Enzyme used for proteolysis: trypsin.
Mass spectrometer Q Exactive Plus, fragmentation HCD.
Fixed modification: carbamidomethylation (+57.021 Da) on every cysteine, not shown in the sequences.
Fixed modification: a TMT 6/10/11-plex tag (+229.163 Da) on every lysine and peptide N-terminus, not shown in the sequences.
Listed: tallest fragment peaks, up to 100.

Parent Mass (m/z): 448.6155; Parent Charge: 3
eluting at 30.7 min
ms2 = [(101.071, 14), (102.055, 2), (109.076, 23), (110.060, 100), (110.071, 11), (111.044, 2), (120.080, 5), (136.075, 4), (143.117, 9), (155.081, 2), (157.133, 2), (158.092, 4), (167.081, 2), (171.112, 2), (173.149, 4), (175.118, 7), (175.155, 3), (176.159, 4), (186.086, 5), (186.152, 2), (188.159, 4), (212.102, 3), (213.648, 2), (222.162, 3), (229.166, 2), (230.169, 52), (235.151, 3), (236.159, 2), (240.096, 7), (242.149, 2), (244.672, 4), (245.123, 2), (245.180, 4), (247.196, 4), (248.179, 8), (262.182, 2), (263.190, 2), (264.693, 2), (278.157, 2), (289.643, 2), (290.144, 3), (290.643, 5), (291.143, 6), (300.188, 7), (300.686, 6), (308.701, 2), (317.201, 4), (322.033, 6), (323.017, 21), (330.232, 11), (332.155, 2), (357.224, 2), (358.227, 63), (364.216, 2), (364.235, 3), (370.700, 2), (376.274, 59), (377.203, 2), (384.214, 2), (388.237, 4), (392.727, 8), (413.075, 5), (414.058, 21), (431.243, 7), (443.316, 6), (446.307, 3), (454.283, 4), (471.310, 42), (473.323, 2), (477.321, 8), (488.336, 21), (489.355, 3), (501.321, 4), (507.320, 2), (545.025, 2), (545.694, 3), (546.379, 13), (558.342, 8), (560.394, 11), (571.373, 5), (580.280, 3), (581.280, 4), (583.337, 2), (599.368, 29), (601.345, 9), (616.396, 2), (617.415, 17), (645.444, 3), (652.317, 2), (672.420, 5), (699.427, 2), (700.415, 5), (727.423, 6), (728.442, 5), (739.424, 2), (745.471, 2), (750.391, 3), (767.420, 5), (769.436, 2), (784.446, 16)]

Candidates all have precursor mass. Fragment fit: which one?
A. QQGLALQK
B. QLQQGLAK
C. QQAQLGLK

Result: B, QLQQGLAK. Matches (b and y ions) = 4 for A, 9 for B and 6 for C.

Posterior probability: 98%
Fragment ions: 101.071 (Imm-Q), 230.169 (cleaved tag), 242.149 (int. GLA), 330.232 (a1), 358.227 (b1), 376.274 (y1), 443.316 (a2), 454.283 (b2-NH3), 471.310 (b2), 560.394 (y3), 571.373 (a3), 599.368 (b3), 617.415 (y4), 672.420 (precursor(2+)), 699.427 (a4), 727.423 (b4), 728.442 (y5-NH3), 745.471 (y5), 767.420 (b5-NH3), 784.446 (b5)